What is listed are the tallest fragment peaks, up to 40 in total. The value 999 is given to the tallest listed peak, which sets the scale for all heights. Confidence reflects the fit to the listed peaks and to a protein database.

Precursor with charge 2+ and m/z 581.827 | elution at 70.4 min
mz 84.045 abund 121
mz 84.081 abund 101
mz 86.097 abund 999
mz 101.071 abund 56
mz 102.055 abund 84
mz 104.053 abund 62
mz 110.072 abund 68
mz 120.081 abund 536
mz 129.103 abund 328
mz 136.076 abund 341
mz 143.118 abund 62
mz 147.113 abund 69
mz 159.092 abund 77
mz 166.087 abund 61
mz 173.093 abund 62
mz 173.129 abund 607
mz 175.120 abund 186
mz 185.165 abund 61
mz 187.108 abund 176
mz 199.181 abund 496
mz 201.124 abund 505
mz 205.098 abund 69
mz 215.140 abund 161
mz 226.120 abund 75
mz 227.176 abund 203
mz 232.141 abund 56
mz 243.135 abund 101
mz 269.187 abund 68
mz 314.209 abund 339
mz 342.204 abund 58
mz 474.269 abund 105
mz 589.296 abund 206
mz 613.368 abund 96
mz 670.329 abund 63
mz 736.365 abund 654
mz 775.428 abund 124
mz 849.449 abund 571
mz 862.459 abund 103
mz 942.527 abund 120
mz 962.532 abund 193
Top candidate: SLILFDEIGR, probability 0.50; SLILFDELGR, probability 0.50
Mass alone cannot separate the I and L versions.
Observed mass: 1161.639 Da
Assignments (first sequence):
175.120 y1 +R
232.141 y2 +G
474.269 y4 +EI
589.296 y5 +D
736.365 y6 +F
849.449 y7 +L
962.532 y8 +I
201.124 b2 +SL
314.209 b3 +I
173.129 a2
199.181 internal-LI-CO
215.140 internal-EI-CO
227.176 internal-LI
243.135 internal-EI
84.045 immonium E-H2O
86.097 immonium L/I
102.055 immonium E
120.081 immonium F

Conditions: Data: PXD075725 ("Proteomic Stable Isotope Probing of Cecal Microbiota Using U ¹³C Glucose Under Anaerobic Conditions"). Sample conditions: organism: mouse cecal microbiota; treatment: 100% U-13C glucose labelling; medium: deoxygenated M9 medium with 0.3 g/L sodium thioglycolate; setting: anaerobic incubation. Enzymatic digestion was performed using trypsin. The instrument was Orbitrap Fusion Lumos, and the fragmentation method was HCD.